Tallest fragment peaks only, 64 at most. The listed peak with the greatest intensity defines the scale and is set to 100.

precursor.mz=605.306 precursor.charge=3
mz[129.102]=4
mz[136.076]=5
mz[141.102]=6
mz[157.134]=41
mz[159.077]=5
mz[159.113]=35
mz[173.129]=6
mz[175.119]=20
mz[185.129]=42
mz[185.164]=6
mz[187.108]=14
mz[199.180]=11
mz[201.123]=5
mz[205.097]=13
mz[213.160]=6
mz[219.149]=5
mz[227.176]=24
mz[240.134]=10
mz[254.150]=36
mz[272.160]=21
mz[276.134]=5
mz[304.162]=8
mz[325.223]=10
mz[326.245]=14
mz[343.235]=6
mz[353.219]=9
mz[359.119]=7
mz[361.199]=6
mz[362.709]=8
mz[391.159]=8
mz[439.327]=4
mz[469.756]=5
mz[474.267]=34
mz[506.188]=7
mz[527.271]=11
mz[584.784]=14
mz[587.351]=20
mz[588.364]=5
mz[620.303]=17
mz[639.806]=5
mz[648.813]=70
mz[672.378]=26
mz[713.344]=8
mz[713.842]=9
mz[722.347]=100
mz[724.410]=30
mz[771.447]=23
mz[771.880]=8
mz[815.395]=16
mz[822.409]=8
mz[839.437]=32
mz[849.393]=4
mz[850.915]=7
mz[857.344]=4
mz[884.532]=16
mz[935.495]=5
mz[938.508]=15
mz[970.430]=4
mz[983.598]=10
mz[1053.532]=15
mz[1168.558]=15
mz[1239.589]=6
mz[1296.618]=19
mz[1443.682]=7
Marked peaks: {"y1+ +R": 175.12, "y2+ +E": 304.16, "y4+ +GL": 474.27, "y5+ +L": 587.35, "y6+ +H": 724.41, "y6++": 362.71, "y7+ +D": 839.44, "y8+ +V": 938.51, "y8++": 469.76, "y9+ +D": 1053.53, "y9++": 527.27, "y10+ +D": 1168.56, "y10++": 584.78, "y11+ +A": 1239.59, "y11++": 620.30, "y12+ +G": 1296.62, "y12++": 648.81, "y13+ +F": 1443.68, "y13++": 722.35, "y14++ +V": 771.88, "y15++ +S": 815.40, "y16++ +A": 850.92, "b2+ +LA": 185.13, "b3+ +S": 272.16, "y7-NH3+": 822.41, "y12-H2O++": 639.81, "y13-H2O++": 713.34, "b3-H2O+": 254.15, "b4-H2O+": 353.22, "a2+": 157.13, "internal AS": 159.08, "internal SV-CO": 159.11, "internal SV": 187.11, "internal FG": 205.10, "internal FGA": 276.13, "internal GADD": 359.12, "internal FGAD": 391.16, "y13-H2O++ isotope": 713.84}
Best match: LASVFGADDVDHLGLER, probability 99%
Calculated mass: 1812.9006 Da; Matched intensity: 76%; Bond coverage: 15 of 16; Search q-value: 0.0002; Observed mass: 1812.896 Da

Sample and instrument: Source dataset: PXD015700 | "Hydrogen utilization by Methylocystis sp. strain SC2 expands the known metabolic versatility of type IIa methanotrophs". The biological source of the sample is Methylocystis hydrogenophila. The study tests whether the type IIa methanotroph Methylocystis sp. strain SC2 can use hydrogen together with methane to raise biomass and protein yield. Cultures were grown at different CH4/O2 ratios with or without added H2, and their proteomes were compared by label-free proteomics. Sample conditions: strain: SC2; material: cells. Cleaved with trypsin. The spectra were recorded on Q Exactive.